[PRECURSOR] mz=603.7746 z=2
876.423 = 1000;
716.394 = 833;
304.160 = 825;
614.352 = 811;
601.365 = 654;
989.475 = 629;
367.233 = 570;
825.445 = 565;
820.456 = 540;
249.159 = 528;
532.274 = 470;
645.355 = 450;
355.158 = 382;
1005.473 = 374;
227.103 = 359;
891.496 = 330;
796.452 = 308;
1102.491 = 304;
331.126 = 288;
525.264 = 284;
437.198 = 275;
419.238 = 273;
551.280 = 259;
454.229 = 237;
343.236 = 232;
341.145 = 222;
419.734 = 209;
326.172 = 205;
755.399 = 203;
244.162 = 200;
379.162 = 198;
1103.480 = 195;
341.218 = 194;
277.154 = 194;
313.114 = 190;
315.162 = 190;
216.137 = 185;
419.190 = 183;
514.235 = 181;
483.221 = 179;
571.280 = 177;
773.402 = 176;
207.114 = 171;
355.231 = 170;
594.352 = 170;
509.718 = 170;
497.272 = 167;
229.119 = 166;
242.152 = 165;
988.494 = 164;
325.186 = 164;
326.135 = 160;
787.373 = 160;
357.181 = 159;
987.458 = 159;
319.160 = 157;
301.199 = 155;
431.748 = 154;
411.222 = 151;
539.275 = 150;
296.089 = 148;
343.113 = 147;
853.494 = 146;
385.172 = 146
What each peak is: 304.160 (y2), 313.114 (b3-H2O), 331.126 (b3), 419.190 (y3), 532.274 (y4), 645.355 (y5), 716.394 (y6), 876.423 (y7), 987.458 (y8-H2O), 1005.473 (y8)
What it could be:
- NSEC(cam)ALLDER (prob. 99%)
Calculated monoisotopic mass: 1205.5347 Da
Precursor mass error: -0.0 ppm
Cleavages seen: 7 of 9

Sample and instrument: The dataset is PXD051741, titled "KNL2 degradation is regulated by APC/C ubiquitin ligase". Biological source: Arabidopsis thaliana. Experimental condition: extract: IgG bead affinity purification, in-gel tryptic digest. Proteins were digested with trypsin. MS instrument: maXis.